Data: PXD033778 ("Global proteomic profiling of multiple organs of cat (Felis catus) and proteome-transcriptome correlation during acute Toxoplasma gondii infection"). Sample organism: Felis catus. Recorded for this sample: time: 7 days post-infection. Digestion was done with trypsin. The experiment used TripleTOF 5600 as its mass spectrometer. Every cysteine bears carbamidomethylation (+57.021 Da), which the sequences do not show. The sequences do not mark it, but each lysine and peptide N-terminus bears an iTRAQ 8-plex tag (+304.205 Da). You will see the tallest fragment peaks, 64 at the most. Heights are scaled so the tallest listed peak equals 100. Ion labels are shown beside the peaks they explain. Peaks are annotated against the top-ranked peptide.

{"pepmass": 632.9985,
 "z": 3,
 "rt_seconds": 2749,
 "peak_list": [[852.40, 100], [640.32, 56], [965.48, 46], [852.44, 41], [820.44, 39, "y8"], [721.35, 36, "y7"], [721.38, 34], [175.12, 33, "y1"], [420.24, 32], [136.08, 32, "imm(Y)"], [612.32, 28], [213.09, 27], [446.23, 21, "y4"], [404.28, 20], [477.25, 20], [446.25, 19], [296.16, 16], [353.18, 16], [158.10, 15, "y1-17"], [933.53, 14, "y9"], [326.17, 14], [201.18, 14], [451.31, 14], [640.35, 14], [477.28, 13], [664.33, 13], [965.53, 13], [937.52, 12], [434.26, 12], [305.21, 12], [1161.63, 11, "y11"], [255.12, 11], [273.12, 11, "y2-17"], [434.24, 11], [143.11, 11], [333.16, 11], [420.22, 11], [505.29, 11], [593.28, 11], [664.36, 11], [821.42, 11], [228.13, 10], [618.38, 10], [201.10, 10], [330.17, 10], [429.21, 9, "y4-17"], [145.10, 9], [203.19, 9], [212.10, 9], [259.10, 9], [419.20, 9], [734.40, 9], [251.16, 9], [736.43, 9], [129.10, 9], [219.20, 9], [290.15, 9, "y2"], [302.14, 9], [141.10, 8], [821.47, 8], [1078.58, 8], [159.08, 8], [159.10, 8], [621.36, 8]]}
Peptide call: NGYPDLIVGAFGVDR
Confidence: 90%
PTMs: only the fixed ones; Chemical formula: C79[13C]7H133N22[15N]O25; Calculated monoisotopic mass: 1896.0048 Da; Cleavages seen: 7 of 14; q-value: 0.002; Protein: Integrin subunit alpha V (ITGAV, A0ABI7YCS4)